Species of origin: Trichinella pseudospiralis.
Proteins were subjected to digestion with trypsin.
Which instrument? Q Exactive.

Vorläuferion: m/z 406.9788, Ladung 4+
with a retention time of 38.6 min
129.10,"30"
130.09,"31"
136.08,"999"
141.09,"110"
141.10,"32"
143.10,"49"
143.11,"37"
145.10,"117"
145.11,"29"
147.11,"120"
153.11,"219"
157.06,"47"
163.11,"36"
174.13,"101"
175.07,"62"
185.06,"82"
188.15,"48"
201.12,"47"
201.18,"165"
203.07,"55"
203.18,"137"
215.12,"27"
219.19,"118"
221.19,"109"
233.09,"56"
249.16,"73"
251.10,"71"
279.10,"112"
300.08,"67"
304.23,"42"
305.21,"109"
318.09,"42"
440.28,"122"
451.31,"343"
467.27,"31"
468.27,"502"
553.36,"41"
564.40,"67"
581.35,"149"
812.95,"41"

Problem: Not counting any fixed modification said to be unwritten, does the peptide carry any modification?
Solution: Yes. Modification list: an iTRAQ 8-plex tag on the N-terminus and an iTRAQ 8-plex tag on K8.

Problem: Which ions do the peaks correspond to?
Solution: 451.31 -> y1 +K(itraq8), 564.40 -> y2 +L, 468.27 -> b1 +(itraq8)-Y, 581.35 -> b2 +I, 440.28 -> a1, 553.36 -> a2, 175.07 -> internal DS-CO, 185.06 -> internal DS-H2O, 203.07 -> internal DS, 251.10 -> internal YD-CO, 279.10 -> internal YD, 300.08 -> internal DSD-H2O, 318.09 -> internal DSD, 136.08 -> Y immonium

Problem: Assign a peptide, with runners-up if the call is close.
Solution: (itraq8)-YIYDSDLK(itraq8) (95%)

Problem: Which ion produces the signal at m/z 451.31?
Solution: The ion observed at m/z 451.31 is y1. It represents the last residue (K), charge 1+.